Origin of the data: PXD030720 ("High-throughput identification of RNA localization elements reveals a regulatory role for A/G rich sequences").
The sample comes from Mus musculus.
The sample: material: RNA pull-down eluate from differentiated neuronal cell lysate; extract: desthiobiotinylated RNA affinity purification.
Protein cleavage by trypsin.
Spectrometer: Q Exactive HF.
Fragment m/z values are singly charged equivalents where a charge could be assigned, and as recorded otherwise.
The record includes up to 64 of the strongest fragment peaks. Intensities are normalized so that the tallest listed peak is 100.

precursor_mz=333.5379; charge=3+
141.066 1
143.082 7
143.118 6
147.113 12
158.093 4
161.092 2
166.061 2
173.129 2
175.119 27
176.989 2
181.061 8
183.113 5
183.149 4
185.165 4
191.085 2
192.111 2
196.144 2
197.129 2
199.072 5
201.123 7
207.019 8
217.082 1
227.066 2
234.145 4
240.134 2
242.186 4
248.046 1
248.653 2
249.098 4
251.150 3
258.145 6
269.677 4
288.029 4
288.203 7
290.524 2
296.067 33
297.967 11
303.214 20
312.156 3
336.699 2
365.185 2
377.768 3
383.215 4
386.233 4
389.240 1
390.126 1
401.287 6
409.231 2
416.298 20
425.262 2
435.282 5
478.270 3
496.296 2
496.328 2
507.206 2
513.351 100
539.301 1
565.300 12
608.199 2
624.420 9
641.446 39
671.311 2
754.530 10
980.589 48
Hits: {"EDIKPLKR": "high, 99%"}
Modified residues: none
Calculated monoisotopic mass: 997.5920 Da
Error: -0.2 ppm
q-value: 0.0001
From protein: DNA topoisomerase 1 (Top1, Q04750)
Residues: 133-140
What each peak is:
y1-NH3 158.093
y1 175.119
a2 217.082
b2-H2O 227.066
int(IK) 242.186
y7+++ 290.524
y2 303.214
y6++ 377.768
y3 416.298
y7++ 435.282
y4-NH3 496.328
y4 513.351
b5-H2O 565.300
y5-NH3 624.420
y5 641.446
y6 754.530